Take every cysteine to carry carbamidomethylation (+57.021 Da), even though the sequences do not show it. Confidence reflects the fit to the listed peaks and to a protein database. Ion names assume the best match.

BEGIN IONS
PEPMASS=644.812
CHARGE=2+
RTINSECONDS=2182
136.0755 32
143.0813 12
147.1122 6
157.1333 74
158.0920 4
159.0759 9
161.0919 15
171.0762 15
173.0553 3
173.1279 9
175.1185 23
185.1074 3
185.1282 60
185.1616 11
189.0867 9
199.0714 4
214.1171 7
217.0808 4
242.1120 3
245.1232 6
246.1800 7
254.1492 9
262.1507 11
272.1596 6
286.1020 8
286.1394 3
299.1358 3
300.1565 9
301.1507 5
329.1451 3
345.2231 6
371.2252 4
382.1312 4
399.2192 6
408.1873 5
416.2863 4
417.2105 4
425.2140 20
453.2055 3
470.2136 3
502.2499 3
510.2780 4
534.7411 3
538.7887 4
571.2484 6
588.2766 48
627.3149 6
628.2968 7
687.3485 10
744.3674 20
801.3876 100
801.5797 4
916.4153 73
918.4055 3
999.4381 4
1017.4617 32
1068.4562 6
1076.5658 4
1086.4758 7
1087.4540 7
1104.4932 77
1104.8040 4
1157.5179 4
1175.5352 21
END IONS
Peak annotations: {"y7": 801.3876, "y10": 1104.4932, "a2": 157.1333, "y8": 916.4153, "b2": 185.1282, "y4": 588.2766, "y9": 1017.4617, "imm Y": 136.0755, "y1": 175.1185, "y11": 1175.5352, "y6": 744.3674, "y3": 425.2140, "ST-CO internal": 161.0919, "ST-H2O internal": 171.0762, "y2": 262.1507, "y5": 687.3485, "ST internal": 189.0867, "b3-H2O": 254.1492, "AS internal": 159.0759, "GGV internal": 214.1171, "y10-H2O": 1086.4758, "y2-NH3": 245.1232, "b3": 272.1596, "y4-NH3": 571.2484, "y3-NH3": 408.1873, "TD internal": 217.0808, "y1-NH3": 158.0920, "y11-H2O": 1157.5179, "TD-H2O internal": 199.0714, "DGGV internal": 329.1451, "DG internal": 173.0553}
Peptide candidates:
1) LASTDGGVYYSR	99%
Mods: none
Formula: C56H85N15O20
Calculated monoisotopic mass: 1287.6095 Da
Share of listed intensity explained: 81%
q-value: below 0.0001
Protein match: Flagellar hook protein FlgE (flgE, Q1LGW7)
Protein's organism: Cupriavidus metallidurans
Observed mass: 1287.609 Da
Order not fixed by the main ion series: none

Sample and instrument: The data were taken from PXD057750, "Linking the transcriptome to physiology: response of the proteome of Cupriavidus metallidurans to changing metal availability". The sample was prepared from Cupriavidus metallidurans CH34. The sample: medium: Tris-buffered mineral salt medium with sodium gluconate. The digest was prepared with trypsin. MS/MS on Orbitrap Exploris 480, fragmentation by HCD.